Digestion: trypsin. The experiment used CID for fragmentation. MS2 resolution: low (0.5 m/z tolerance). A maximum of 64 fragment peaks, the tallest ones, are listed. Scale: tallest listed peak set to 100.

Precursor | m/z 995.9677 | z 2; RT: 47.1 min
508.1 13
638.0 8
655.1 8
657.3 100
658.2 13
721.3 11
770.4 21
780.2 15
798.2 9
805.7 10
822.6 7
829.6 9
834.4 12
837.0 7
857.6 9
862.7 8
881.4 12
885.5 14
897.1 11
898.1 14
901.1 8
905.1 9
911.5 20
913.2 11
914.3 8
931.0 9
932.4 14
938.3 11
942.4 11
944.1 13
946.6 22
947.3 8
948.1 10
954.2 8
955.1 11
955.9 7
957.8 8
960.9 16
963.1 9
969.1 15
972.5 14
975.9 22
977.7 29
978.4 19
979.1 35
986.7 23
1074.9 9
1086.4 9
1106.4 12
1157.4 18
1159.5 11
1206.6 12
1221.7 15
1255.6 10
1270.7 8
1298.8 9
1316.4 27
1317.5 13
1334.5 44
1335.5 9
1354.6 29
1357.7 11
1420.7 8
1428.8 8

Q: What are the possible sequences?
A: DSTTASASLANSDLPGPGSSR
Match confidence: very strong

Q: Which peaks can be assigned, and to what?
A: 657.3 y(7), 658.2 y(7) 13C, 721.3 b(8), 770.4 y(8), 834.4 b(9), 885.5 y(9), 972.5 y(10), 1086.4 y(11), 1106.4 b(12), 1157.4 y(12), 1270.7 y(13), 1334.5 b(14), 1335.5 b(14) 13C, 1357.7 y(14), 1428.8 y(15)